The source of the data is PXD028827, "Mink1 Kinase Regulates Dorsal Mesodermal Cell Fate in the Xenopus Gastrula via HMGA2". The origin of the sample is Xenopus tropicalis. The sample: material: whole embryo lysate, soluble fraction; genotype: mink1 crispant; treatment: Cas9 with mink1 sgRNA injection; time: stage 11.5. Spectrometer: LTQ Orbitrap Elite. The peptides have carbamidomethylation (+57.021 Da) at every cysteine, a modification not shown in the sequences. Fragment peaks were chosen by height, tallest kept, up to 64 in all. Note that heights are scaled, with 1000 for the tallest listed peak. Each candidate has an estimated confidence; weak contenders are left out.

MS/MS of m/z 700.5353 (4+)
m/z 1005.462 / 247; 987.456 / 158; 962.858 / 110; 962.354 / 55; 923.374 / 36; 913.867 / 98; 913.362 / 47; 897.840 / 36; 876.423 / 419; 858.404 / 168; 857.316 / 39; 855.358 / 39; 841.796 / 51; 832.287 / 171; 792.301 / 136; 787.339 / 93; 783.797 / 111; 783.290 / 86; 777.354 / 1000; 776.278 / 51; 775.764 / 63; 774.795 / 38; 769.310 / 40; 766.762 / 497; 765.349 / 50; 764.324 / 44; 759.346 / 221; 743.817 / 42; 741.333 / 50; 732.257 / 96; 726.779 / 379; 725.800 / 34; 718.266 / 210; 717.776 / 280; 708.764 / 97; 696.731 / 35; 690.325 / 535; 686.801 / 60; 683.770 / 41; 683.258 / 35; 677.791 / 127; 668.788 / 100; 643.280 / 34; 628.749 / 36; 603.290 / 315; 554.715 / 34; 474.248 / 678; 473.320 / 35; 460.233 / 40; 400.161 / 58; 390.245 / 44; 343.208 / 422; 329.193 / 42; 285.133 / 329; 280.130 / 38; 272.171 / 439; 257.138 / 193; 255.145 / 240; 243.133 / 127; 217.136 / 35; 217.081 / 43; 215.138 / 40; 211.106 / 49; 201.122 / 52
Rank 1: HFDS(+79.97)TGRSS(+79.97)AEGASMIEVSSEMAPR
Match probability: 25%
Lower-ranked matches: HFDS(+79.97)TGRS(+79.97)SAEGASMIEVSSEMAPR 20%; HFDSTGRS(+79.97)S(+79.97)AEGASMIEVSSEMAPR 20%; HFDST(+79.97)GRSS(+79.97)AEGASMIEVSSEMAPR 10%
Measured neutral mass: 2798.112 Da
Explained peaks, assuming the first:
m/z 1005.462 / 247 (y9+); 987.456 / 158 (y9-H2O+); 962.858 / 110 (b17++ M+1); 962.354 / 55 (b17++); 923.374 / 36 (n/a); 913.867 / 98 (b17-H3PO4++ M+1); 913.362 / 47 (b17-H3PO4++); 897.840 / 36 (b16++); 876.423 / 419 (y8+); 858.404 / 168 (y8-H2O+); 857.316 / 39 (n/a); 855.358 / 39 (n/a); 841.796 / 51 (n/a); 832.287 / 171 (b15-H2O++); 792.301 / 136 (b15-H3PO4++); 787.339 / 93 (n/a); 783.797 / 111 (n/a); 783.290 / 86 (n/a); 777.354 / 1000 (y7+); 776.278 / 51 (b14++ M+1); 775.764 / 63 (b14++); 774.795 / 38 (n/a); 769.310 / 40 (n/a); 766.762 / 497 (b14-H2O++); 765.349 / 50 (n/a); 764.324 / 44 (n/a); 759.346 / 221 (y7-H2O+); 743.817 / 42 (n/a); 741.333 / 50 (n/a); 732.257 / 96 (b13++); 726.779 / 379 (b14-H3PO4++); 725.800 / 34 (n/a); 718.266 / 210 (n/a); 717.776 / 280 (n/a); 708.764 / 97 (n/a); 696.731 / 35 (b12++); 690.325 / 535 (y6+); 686.801 / 60 (n/a); 683.770 / 41 (b13-H3PO4++ M+1); 683.258 / 35 (b13-H3PO4++); 677.791 / 127 (n/a); 668.788 / 100 (n/a); 643.280 / 34 (n/a); 628.749 / 36 (n/a); 603.290 / 315 (y5+); 554.715 / 34 (b10-H3PO4++); 474.248 / 678 (y4+); 473.320 / 35 (n/a); 460.233 / 40 (n/a); 400.161 / 58 (b3+); 390.245 / 44 (n/a); 343.208 / 422 (y3+); 329.193 / 42 (n/a); 285.133 / 329 (b2+); 280.130 / 38 (n/a); 272.171 / 439 (y2+); 257.138 / 193 (a2+); 255.145 / 240 (y2-NH3+); 243.133 / 127 (internal IE); 217.136 / 35 (n/a); 217.081 / 43 (internal SE); 215.138 / 40 (internal IE-CO); 211.106 / 49 (n/a); 201.122 / 52 (n/a)